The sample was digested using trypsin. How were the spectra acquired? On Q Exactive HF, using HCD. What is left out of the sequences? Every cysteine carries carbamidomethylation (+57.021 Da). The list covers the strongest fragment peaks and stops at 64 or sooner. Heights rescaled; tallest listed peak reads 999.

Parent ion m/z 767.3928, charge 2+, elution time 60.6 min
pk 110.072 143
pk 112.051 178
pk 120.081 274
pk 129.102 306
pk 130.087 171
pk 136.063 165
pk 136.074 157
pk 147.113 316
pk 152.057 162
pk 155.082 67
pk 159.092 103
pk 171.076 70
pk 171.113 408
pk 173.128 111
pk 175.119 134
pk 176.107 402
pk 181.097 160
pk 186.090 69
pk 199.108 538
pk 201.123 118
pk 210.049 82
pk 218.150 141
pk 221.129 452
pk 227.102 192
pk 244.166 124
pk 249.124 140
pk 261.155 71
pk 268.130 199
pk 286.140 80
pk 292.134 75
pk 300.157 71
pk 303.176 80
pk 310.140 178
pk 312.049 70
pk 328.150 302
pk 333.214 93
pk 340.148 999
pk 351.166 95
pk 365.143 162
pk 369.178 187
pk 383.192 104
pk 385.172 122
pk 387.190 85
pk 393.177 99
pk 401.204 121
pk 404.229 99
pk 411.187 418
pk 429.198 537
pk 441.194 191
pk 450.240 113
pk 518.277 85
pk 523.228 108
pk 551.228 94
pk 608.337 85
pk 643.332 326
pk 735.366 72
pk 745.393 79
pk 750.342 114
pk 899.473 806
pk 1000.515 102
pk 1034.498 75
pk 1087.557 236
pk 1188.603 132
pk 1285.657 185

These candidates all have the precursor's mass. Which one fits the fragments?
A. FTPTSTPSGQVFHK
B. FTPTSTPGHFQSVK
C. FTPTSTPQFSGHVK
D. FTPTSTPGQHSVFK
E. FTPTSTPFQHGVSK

The answer is B. The counts of b and y ions that match are 9 for A, 12 for B, 9 for C, 10 for D and 10 for E.

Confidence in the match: confident, 99%
Labelled peaks: 110.072 [imm(H)], 120.081 [imm(F)], 129.102 [y1-H2O+], 130.087 [y1-NH3+], 147.113 [y1+], 221.129 [a2+], 249.124 [b2+], 268.130 [int. PTS-H2O], 286.140 [int. PTS], 300.157 [int. TPT], 333.214 [y3+], 387.190 [int. TPTS], 450.240 [y8++], 608.337 [y5+], 643.332 [y12++], 745.393 [y6+], 899.473 [y8+], 1000.515 [y9+], 1087.557 [y10+], 1188.603 [y11+], 1285.657 [y12+]